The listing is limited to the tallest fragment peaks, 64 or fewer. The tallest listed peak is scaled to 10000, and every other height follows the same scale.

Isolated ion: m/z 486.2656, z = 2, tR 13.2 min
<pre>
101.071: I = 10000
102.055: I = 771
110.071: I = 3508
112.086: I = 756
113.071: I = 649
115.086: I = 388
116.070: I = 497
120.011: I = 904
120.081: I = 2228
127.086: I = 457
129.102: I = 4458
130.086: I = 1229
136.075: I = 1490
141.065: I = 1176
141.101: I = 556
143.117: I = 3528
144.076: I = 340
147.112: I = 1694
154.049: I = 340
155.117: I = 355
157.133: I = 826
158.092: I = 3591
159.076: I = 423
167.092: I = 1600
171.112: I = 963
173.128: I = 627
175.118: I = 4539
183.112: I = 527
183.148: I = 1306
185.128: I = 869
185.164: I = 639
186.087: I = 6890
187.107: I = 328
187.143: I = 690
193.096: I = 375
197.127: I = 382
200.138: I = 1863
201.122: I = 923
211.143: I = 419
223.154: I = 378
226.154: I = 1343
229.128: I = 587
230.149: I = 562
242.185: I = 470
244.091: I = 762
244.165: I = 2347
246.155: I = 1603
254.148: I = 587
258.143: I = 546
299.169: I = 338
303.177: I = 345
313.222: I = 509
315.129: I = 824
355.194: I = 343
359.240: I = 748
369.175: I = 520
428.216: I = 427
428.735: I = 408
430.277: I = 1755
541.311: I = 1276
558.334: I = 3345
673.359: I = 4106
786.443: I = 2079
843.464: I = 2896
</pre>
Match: (+57.02)-AGLDQAIAR
Certainty: fairly high, 85%
Alternative assignments: something unlisted [very low, 15%]
Calculated mass: 970.5196 Da; Explained intensity: 57%; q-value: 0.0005; Observed mass: 970.517 Da
Fragment assignments: 101.071 (a1), 112.086 (R-NH3 immonium), 143.117 (GL-CO internal), 157.133 (AI-CO internal), 158.092 (a2), 171.112 (GL internal), 175.118 (y1), 185.128 (AI internal), 186.087 (b2), 229.128 (y2-NH3), 244.091 (DQ internal), 246.155 (y2), 299.169 (b3), 315.129 (DQA internal), 359.240 (y3), 428.216 (LDQA internal), 430.277 (y4), 541.311 (y5-NH3), 558.334 (y5), 673.359 (y6), 786.443 (y7), 843.464 (y8)

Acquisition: Cleaved with trypsin. Data were collected with HCD fragmentation on Q Exactive HF.